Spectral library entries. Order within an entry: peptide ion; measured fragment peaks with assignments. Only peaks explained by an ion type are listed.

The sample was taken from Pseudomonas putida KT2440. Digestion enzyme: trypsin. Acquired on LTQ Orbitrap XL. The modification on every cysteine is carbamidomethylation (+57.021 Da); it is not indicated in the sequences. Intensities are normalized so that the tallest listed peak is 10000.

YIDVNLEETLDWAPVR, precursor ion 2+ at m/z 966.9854
136.076/7476 "imm(Y)"
249.160/8473 "a2"
277.154/3233 "b2"
371.240/5694 "y3"
392.181/10000 "b3"
442.277/2056 "y4"
628.354/5133 "y5"
743.378/3120 "y6"
957.508/2707 "y8"
1086.556/3672 "y9"
1215.595/9095 "y10"
1328.674/4472 "y11"
1442.726/9022 "y12"
1656.834/4192 "y14"
Est. probability: 0.99

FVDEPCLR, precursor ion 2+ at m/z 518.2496
72.081/7692 "imm(V)"
86.097/2386 "imm(L/I)"
120.081/10000 "imm(F)"
175.118/1408 "y1"
219.149/7989 "a2"
247.142/1366 "b2"
362.169/465 "b3"
545.286/3574 "y4"
674.330/1715 "y5"
789.354/6869 "y6"
Est. probability: 0.99

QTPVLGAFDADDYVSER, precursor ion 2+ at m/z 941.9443
169.133/3861 "internal PV-CO"
175.119/441 "y1"
197.128/3470 "internal PV"
212.102/474 "b2-H2O"
230.112/928 "b2"
310.210/956 "internal PVL"
409.205/1472 "b4-NH3"
653.321/1103 "y5"
768.346/394 "y6"
827.387/3658 "y15++"
932.932/2146 "p-H2O++"
954.417/1798 "y8"
1069.431/1745 "y9"
1216.513/3883 "y10"
1287.547/1604 "y11"
1344.566/10000 "y12"
1457.653/4685 "y13"
1653.767/3216 "y15"
Est. probability: 0.99